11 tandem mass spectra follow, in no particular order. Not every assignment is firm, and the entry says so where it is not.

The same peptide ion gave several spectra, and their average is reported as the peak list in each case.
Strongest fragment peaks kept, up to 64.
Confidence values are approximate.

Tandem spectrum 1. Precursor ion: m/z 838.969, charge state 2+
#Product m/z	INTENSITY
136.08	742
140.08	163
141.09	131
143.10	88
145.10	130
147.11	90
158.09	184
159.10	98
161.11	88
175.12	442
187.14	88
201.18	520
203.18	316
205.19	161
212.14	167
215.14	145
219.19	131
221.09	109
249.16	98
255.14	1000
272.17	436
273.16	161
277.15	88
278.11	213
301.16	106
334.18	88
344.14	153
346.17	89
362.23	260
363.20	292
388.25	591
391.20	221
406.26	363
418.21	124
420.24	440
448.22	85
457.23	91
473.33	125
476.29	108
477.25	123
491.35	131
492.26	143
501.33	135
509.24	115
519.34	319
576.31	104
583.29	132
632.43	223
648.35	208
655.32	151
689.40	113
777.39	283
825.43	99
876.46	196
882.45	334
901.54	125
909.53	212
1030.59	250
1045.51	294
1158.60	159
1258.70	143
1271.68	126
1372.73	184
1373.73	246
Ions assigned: 136.08 immonium Y | 158.09 y1-NH3 | 175.12 y1 | 221.09 internal YG | 249.16 internal LY-CO | 255.14 y2-NH3 | 272.17 y2 | 277.15 internal LY | 278.11 internal YGG | 334.18 internal LYG | 391.20 internal LYGG | 406.26 b1 | 418.21 y3-NH3 | 491.35 a2 | 492.26 y4 | 501.33 b2-H2O | 519.34 b2 | 632.43 b3 | 655.32 y5 | 825.43 y7 | 882.45 y8 | 909.53 b6 | 1045.51 y9 | 1158.60 y10 | 1271.68 y11
Potential peptides:
- [iTRAQ8plex]-TLLYGGIYGYPR (confidence 0.99)

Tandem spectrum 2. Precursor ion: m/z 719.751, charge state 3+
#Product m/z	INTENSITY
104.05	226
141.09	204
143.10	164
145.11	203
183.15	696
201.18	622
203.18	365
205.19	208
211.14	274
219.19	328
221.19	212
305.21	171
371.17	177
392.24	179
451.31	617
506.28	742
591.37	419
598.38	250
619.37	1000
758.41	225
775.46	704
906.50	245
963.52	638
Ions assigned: 104.05 immonium M | 183.15 internal IP-CO | 211.14 internal IP | 305.21 tag ion | 371.17 internal PLC[Carbamidomethyl] | 392.24 b1 | 451.31 y1 | 506.28 b2 | 591.37 a3 | 598.38 y2 | 619.37 b3 | 758.41 y3 | 775.46 b5 | 906.50 b6 | 963.52 b7
Potential peptides:
- [iTRAQ8plex]-SNLVGMGIIPLC[Carbamidomethyl]FK[iTRAQ8plex] (confidence 0.99)

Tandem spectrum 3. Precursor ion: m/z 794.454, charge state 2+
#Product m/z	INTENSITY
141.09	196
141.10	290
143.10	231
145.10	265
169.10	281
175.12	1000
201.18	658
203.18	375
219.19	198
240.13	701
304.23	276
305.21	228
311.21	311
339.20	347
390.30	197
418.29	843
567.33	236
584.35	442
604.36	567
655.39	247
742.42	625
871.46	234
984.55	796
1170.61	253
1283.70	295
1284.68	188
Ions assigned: 141.10 internal AP-CO | 169.10 internal AP | 175.12 y1 | 240.13 internal APA | 305.21 tag ion | 339.20 internal PAAV | 390.30 a1 | 418.29 b1 | 567.33 y6-NH3 | 584.35 y6 | 604.36 b3 | 655.39 y7 | 742.42 y8 | 871.46 y9 | 984.55 y10 | 1170.61 y12
Potential peptides:
- [iTRAQ8plex]-LADLESAPAAVAR (confidence 0.99)

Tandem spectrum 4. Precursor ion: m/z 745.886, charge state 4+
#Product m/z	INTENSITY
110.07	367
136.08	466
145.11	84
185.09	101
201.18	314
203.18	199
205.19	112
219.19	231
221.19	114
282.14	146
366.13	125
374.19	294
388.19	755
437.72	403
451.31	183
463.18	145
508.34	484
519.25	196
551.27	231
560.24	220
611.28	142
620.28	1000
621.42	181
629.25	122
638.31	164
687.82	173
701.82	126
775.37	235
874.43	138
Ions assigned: 110.07 immonium H | 136.08 immonium Y | 185.09 internal PS | 282.14 internal PPS | 366.13 internal YSD | 388.19 b4++ | 437.72 b5++ | 451.31 y1 | 463.18 internal PSYD | 508.34 y2 | 519.25 b6++ | 551.27 b2 | 560.24 internal PPSYD | 611.28 b8-H2O++ | 620.28 b8++ | 621.42 y3 | 638.31 b3 | 701.82 b9++ | 775.37 b4 | 874.43 b5
Potential peptides:
- [iTRAQ8plex]-MDSHVYSDYVVPPSYDSLLGK[iTRAQ8plex] (confidence 0.99)

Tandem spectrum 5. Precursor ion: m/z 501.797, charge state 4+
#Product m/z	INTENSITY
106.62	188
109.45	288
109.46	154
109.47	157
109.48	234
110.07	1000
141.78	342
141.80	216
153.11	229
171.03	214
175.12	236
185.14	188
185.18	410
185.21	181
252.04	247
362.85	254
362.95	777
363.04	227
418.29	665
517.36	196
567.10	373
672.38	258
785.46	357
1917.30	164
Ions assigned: 110.07 immonium H | 175.12 y1 | 418.29 b1 | 517.36 b2 | 672.38 y6 | 785.46 y7
Potential peptides:
- [iTRAQ8plex]-LVLEVSHHLGQNVVR (confidence 0.90)

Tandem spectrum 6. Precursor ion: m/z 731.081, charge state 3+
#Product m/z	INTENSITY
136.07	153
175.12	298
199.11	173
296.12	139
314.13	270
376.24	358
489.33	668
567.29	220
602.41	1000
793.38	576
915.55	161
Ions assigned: 136.07 immonium Y | 175.12 y1 | 199.11 internal PT | 296.12 internal PTD-H2O | 314.13 internal PTD | 376.24 b1 | 489.33 b2 | 567.29 y5 | 602.41 b3 | 793.38 y7 | 915.55 b6
Potential peptides:
- [iTRAQ8plex]-ALIPTDLSIAVPEGTYAR (confidence 0.90)

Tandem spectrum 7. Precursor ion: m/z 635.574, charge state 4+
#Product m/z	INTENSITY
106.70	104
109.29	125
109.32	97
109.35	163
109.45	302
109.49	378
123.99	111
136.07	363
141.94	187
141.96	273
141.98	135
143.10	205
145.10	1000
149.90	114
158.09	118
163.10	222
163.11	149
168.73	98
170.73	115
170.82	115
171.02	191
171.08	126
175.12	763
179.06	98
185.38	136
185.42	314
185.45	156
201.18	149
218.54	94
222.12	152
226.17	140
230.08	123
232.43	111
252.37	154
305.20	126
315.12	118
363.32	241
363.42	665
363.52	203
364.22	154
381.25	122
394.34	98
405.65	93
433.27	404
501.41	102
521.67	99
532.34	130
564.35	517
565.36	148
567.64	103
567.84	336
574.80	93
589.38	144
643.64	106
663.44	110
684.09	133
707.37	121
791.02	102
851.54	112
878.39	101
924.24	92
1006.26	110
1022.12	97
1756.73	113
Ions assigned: 158.09 y1-NH3 | 175.12 y1 | 433.27 b1 | 532.34 b2 | 589.38 y5
Potential peptides:
- [iTRAQ8plex]-QVANATNDVAGDGTTC[Carbamidomethyl]ATVLTR (confidence 0.60)

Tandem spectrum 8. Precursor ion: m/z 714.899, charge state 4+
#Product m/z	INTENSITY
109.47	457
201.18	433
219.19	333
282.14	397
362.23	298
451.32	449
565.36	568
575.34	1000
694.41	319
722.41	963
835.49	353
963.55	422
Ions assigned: 362.23 b1 | 451.32 y1 | 565.36 y3 | 575.34 b3 | 694.41 a4 | 722.41 b4 | 835.49 b5 | 963.55 b6
Potential peptides:
- [iTRAQ8plex]-GVNFIQIPTTVMAQVDSSVGGK[iTRAQ8plex] (confidence 0.90)

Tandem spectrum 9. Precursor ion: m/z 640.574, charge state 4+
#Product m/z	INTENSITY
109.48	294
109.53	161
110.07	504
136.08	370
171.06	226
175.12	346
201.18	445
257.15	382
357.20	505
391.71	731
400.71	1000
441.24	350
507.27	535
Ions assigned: 110.07 immonium H | 175.12 y1 | 257.15 b2++ | 357.20 b4++ | 391.71 b5-H2O++ | 400.71 b5++ | 441.24 b6-H2O++ | 507.27 b7++
Potential peptides:
- [iTRAQ8plex]-AHAESVNLQFENPLDENTAR (confidence 0.90)

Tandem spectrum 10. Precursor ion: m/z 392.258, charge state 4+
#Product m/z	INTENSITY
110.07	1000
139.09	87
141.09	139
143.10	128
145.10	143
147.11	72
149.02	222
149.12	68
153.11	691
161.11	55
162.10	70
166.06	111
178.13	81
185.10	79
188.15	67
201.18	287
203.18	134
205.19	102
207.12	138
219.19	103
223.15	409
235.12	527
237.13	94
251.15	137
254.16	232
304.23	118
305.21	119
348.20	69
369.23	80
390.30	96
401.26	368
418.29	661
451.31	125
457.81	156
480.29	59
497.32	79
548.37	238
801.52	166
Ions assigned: 110.07 immonium H | 305.21 tag ion | 348.20 internal PHI | 390.30 a1 | 401.26 y4++ | 418.29 b1 | 451.31 y1 | 457.81 y5++ | 548.37 y2 | 801.52 y4
Potential peptides:
- [iTRAQ8plex]-LPHIPRPK[iTRAQ8plex] (confidence 0.99)

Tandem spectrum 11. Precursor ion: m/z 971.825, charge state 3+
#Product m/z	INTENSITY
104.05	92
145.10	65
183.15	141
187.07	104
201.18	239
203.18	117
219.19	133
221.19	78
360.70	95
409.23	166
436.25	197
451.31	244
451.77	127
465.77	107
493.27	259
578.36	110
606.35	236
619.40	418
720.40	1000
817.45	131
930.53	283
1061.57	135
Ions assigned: 104.05 immonium M | 187.07 internal GE | 436.25 b1 | 451.31 y1 | 493.27 b2 | 578.36 a3 | 606.35 b3 | 619.40 y3 | 720.40 b4 | 817.45 b5 | 930.53 b6 | 1061.57 b7
Potential peptides:
- [iTRAQ8plex]-MGINPIMMSAGELESGN[Deamidated]AGEPAK[iTRAQ8plex] (confidence 0.90)

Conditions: Sample origin: Arabidopsis thaliana. Fragmentation: HCD.